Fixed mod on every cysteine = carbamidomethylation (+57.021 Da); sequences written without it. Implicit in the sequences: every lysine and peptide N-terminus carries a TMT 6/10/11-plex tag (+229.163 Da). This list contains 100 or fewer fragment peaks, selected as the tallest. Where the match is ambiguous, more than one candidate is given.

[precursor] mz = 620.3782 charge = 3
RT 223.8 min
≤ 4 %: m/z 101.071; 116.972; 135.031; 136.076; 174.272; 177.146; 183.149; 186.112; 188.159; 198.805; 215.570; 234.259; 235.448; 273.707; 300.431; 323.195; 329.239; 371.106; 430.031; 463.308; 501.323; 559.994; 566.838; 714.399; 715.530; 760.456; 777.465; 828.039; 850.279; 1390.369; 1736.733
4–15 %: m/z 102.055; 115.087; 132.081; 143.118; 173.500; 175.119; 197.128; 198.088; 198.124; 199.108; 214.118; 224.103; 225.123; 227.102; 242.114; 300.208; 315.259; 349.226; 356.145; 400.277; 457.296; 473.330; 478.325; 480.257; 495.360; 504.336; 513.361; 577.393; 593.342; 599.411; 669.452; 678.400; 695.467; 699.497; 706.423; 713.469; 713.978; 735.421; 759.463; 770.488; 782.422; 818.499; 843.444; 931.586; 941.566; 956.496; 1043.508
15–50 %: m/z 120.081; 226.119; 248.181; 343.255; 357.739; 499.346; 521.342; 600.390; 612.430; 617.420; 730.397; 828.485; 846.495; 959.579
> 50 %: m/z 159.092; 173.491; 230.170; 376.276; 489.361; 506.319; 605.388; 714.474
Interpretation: LYVPGSLWPQIK [confident]
Formula: C85[13C]8H145N17[15N]2O20
Monoisotopic mass: 1858.1122 Da
Error: +0.3 ppm
Backbone bonds with an ion: 10 of 11
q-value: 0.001
Precursor neutral mass: 1858.113 Da
Residues whose order the peaks leave open: P4-G5
Matched peaks: 101.071 Imm-Q, 136.076 Imm-Y, 159.092 Imm-W, 197.128 int. VP, 198.124 int. PQ-CO, 224.103 int. PGS-H2O, 226.119 int. PQ, 230.170 whole tag, 242.114 int. PGS, 315.259 a1, 343.255 b1, 349.226 y4-NH3 2+, 357.739 y4 2+, 376.276 y1, 478.325 a2, 489.361 y2, 506.319 b2, 577.393 a3, 599.411 y3-H2O, 600.390 y3-NH3, 605.388 b3, 617.420 y3, 714.474 y4, 759.463 b5, 818.499 a6, 828.485 b6-H2O, 846.495 b6, 931.586 a7, 941.566 b7-H2O, 959.579 b7

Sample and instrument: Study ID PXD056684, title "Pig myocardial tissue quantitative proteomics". Organism: Sus scrofa domesticus. Experimental condition: strain: Large White; material: myocardial tissue. Proteolysis was carried out with trypsin. Setup: Orbitrap Fusion, HCD.